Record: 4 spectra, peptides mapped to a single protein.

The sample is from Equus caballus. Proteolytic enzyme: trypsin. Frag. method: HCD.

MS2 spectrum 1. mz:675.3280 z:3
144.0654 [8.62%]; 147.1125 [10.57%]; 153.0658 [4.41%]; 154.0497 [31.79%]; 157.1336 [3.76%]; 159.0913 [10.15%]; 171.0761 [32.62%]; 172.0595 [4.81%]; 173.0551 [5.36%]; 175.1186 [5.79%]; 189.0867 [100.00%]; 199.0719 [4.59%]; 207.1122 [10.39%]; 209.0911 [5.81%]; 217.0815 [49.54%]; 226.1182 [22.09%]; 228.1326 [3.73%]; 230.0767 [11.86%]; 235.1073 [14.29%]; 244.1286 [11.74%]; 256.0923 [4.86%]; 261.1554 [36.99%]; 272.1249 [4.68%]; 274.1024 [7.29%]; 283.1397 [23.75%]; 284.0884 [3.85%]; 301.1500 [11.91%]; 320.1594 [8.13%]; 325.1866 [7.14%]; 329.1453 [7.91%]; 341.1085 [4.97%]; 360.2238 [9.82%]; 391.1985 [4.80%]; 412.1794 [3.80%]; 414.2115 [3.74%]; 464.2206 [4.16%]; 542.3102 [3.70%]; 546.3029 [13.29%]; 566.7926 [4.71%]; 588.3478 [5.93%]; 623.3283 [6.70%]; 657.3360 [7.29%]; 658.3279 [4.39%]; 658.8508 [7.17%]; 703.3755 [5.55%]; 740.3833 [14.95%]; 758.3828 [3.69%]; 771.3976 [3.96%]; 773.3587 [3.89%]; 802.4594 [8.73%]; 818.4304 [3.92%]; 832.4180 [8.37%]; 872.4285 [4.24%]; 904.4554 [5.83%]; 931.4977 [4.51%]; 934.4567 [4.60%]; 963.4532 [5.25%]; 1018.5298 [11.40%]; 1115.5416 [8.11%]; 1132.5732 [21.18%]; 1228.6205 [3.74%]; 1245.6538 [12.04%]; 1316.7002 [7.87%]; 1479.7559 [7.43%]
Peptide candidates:
#1 SEGDGVYALNSEKQWVNK (confident, 99%)
Identified fragments: 147.1125 [y1] | 159.0913 [Imm-W] | 173.0551 [internal GD] | 189.0867 [a2] | 199.0719 [b2-H2O] | 207.1122 [internal YA-CO] | 217.0815 [b2] | 228.1326 [internal LN] | 230.0767 [internal GDG] | 235.1073 [internal YA] | 244.1286 [y2-NH3] | 256.0923 [b3-H2O] | 261.1554 [y2] | 272.1249 [internal DGV] | 274.1024 [b3] | 320.1594 [internal GVY] | 329.1453 [internal GDGV] | 360.2238 [y3] | 391.1985 [internal GVYA] | 414.2115 [internal QWV] | 542.3102 [internal KQWV] | 546.3029 [y4] | 566.7926 [y9^2] | 623.3283 [y10^2] | 657.3360 [y5-NH3] | 658.8508 [y11^2] | 740.3833 [y12^2] | 802.4594 [y6] | 818.4304 [y14^2] | 904.4554 [y16^2] | 931.4977 [y7] | 1018.5298 [y8] | 1115.5416 [y9-NH3] | 1132.5732 [y9] | 1228.6205 [y10-NH3] | 1245.6538 [y10] | 1316.7002 [y11] | 1479.7559 [y12]

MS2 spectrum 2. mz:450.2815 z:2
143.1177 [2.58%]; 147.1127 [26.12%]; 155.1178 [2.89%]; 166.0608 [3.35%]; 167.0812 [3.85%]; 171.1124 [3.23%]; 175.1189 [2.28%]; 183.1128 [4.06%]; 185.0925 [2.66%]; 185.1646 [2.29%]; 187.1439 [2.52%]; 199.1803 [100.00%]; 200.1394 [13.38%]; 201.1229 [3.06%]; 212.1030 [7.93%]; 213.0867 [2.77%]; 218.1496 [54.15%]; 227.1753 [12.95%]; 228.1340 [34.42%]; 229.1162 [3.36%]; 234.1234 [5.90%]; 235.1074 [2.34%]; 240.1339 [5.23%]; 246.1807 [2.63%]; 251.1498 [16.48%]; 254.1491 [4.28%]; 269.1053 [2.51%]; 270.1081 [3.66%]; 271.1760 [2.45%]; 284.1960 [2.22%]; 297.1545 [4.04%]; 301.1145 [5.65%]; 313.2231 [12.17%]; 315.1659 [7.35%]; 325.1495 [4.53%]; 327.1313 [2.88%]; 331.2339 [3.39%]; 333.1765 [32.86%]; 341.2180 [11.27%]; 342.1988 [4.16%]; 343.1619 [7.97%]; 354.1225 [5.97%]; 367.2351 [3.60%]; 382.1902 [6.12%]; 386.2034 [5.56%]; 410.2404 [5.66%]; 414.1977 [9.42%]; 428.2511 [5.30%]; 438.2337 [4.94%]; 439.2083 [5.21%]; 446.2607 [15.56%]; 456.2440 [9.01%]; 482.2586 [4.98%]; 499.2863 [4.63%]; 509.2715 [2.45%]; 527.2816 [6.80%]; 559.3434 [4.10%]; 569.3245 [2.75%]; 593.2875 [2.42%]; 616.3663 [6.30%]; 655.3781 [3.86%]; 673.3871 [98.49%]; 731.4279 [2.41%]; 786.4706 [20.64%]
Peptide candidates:
#1 IIGGLLDAK (confident, 99%)
Identified fragments: 143.1177 [internal IG-CO] | 147.1127 [y1] | 171.1124 [internal IG] | 199.1803 [a2] | 200.1394 [y2-H2O] | 201.1229 [y2-NH3] | 218.1496 [y2] | 227.1753 [b2] | 228.1340 [internal IGG] | 229.1162 [internal LD] | 284.1960 [b3] | 313.2231 [a4] | 315.1659 [y3-H2O] | 333.1765 [y3] | 341.2180 [b4] | 428.2511 [y4-H2O] | 446.2607 [y4] | 559.3434 [y5] | 616.3663 [y6] | 655.3781 [y7-H2O] | 673.3871 [y7] | 786.4706 [y8]

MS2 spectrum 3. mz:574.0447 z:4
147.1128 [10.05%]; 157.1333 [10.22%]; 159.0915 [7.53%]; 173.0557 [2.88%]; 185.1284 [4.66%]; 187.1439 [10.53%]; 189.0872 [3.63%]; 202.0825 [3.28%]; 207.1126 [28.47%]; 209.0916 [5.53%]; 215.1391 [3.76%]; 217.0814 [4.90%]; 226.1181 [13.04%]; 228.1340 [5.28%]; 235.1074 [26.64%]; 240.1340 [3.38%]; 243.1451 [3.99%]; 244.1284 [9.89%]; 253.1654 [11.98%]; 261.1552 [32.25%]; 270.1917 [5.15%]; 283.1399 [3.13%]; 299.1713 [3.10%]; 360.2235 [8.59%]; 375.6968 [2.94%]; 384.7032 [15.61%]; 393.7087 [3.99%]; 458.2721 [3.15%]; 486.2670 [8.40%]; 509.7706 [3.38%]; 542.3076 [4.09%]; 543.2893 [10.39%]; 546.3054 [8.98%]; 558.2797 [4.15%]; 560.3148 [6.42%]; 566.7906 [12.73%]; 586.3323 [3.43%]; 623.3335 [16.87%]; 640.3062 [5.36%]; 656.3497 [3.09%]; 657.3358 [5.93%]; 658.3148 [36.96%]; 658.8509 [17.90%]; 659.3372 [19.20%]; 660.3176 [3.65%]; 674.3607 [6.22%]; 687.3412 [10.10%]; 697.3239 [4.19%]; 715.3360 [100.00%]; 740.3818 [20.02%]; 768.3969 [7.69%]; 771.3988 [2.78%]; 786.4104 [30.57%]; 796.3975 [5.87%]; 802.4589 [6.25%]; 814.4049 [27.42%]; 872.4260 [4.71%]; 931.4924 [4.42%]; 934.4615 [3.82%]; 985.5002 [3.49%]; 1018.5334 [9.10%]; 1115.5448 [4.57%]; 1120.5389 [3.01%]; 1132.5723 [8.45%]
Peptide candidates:
#1 LRSEGDGVYALNSEKQWVNK (confident, 99%)
Identified fragments: 147.1128 [y1] | 157.1333 [internal AL-CO] | 159.0915 [Imm-W] | 173.0557 [internal GD] | 185.1284 [internal AL] | 189.0872 [internal SE-CO] | 202.0825 [internal NS] | 207.1126 [internal YA-CO] | 217.0814 [internal SE] | 228.1340 [internal LN] | 235.1074 [internal YA] | 243.1451 [y2-H2O] | 244.1284 [y2-NH3] | 253.1654 [b2-NH3] | 261.1552 [y2] | 270.1917 [b2] | 299.1713 [internal ALN] | 360.2235 [y3] | 458.2721 [a4] | 486.2670 [b4] | 509.7706 [y8^2] | 542.3076 [internal KQWV] | 543.2893 [b5] | 546.3054 [y4] | 558.2797 [y9-NH3^2] | 566.7906 [y9^2] | 623.3335 [y10^2] | 640.3062 [b6-H2O] | 657.3358 [y5-NH3] | 658.3148 [b6] | 658.8509 [y11^2] | 674.3607 [y5] | 687.3412 [a7] | 697.3239 [b7-H2O] | 715.3360 [b7] | 740.3818 [y12^2] | 786.4104 [a8] | 796.3975 [b8-H2O] | 802.4589 [y6] | 814.4049 [b8] | 931.4924 [y7] | 1018.5334 [y8] | 1115.5448 [y9-NH3] | 1132.5723 [y9]

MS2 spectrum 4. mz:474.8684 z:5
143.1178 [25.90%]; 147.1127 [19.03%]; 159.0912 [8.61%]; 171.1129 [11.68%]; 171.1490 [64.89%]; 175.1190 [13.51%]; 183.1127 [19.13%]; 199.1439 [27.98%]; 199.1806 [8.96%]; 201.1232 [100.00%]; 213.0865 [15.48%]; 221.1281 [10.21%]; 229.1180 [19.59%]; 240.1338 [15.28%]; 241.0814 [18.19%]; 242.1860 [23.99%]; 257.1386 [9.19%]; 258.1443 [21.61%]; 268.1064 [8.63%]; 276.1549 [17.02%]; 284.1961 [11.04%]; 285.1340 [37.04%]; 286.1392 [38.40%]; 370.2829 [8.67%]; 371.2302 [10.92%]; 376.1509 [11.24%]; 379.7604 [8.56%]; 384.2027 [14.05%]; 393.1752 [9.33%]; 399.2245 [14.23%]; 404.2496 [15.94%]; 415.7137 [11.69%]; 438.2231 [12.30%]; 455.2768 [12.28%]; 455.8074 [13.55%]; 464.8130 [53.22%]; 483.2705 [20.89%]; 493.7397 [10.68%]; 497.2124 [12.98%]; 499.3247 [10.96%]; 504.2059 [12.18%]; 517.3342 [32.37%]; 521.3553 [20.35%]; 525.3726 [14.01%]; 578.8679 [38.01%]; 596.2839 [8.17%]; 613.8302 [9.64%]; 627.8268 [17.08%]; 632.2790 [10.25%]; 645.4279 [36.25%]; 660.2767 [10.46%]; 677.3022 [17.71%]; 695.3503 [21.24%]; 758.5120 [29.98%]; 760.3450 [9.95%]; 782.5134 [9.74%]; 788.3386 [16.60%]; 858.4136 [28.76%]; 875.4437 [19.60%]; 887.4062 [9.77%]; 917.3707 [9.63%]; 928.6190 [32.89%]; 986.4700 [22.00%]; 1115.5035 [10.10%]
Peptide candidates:
#1 VVFHPDYQEVDIGLIKLKEK (confident, 99%)
Identified fragments: 143.1178 [internal IG-CO] | 147.1127 [y1] | 171.1129 [internal IG] | 171.1490 [a2] | 199.1439 [b2] | 201.1232 [internal EV-CO] | 213.0865 [internal PD] | 229.1180 [internal EV] | 242.1860 [internal IK] | 257.1386 [internal FH-CO] | 258.1443 [y2-H2O] | 276.1549 [y2] | 284.1961 [internal IGL] | 285.1340 [internal FH] | 286.1392 [internal DIG] | 370.2829 [internal KLK] | 371.2302 [internal LKE] | 376.1509 [internal PDY] | 379.7604 [y6^2] | 384.2027 [internal VFH] | 399.2245 [internal DIGL] | 404.2496 [y3] | 455.2768 [a4] | 455.8074 [y8-H2O^2] | 464.8130 [y8^2] | 483.2705 [b4] | 493.7397 [b8^2] | 497.2124 [internal FHPD] | 499.3247 [y4-H2O] | 504.2059 [internal PDYQ] | 517.3342 [y4] | 521.3553 [y9^2] | 578.8679 [y10^2] | 645.4279 [y5] | 695.3503 [b6] | 758.5120 [y6] | 858.4136 [b7] | 928.6190 [y8] | 986.4700 [b8]

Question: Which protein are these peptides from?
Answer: Haptoglobin (LOC100067869, F6XWM5).

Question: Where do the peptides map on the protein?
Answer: LRSEGDGVYALNSEKQWVNK (77-96), SEGDGVYALNSEKQWVNK (79-96), IIGGLLDAK (122-130), VVFHPDYQEVDIGLIKLKEK (196-215).

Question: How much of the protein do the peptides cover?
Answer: Sequence coverage: 49/366 residues, 13%.